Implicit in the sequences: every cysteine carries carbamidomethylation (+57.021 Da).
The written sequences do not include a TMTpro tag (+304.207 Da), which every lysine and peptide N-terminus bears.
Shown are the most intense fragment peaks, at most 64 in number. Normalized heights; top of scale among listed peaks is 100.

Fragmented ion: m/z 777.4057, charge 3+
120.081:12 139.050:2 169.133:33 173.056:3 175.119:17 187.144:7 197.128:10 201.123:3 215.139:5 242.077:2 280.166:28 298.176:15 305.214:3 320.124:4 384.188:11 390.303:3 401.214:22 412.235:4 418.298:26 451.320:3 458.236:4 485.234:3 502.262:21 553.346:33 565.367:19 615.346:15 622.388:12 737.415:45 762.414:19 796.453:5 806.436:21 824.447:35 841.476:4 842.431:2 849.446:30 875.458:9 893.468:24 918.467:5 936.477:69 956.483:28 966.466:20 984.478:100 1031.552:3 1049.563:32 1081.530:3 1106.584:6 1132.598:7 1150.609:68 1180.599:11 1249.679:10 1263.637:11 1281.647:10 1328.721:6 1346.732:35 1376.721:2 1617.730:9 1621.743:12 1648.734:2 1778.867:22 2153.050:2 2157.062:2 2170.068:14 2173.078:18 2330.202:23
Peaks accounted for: y(1) = 175.12; y(3) = 401.21; y(4) = 502.26; y(5) = 615.35; y(6) = 762.41; y(7) = 849.45; y(8) = 936.48; y(9) = 1049.56; y(10) = 1150.61; y(11) = 1249.68; y(12) = 1346.73; b(1) = 418.30; b(2) = 565.37; b(3) = 622.39; b(4) = 737.42; b(5) = 824.45; b(6) = 984.48; b(7) = 1081.53; b(8) = 1180.60; b(9) = 1281.65; y(3)-NH3 = 384.19; y(4)-NH3 = 485.23; y(8)-H2O = 918.47; y(9)-H2O = 1031.55; y(10)-H2O = 1132.60; y(12)-H2O = 1328.72; b(5)-H2O = 806.44; b(6)-H2O = 966.47; b(9)-H2O = 1263.64; b(10)-H2O = 1376.72; a(1) = 390.30; a(5) = 796.45; a(6) = 956.48; parent = 2330.20; internal PV-CO = 169.13; internal GD = 173.06; internal TL-CO = 187.14; internal PV = 197.13; internal VT = 201.12; internal TL = 215.14; internal PVT-H2O = 280.17; internal PVT = 298.18; internal FGD = 320.12; immonium F = 120.08; whole tag = 305.21
Leading candidate: LFGDSCPVTLSSFLTPER 99%
Modified residues: only the fixed ones | Theoretical neutral mass: 2329.1949 Da | Precursor mass error: +0.2 ppm | Intensity explained: 83% | Protein's organism: Rattus norvegicus | Precursor neutral mass: 2329.195 Da | Order not fixed by the main ion series: P16-E17

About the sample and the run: This sample is of Rattus norvegicus origin. Recorded for this sample: material: hippocampus; time: aged (70 weeks old at start); tmt mix: ethanol gavage and water gavage rats; fraction: 14. The protease here was trypsin. Acquisition instrument: Q Exactive HF.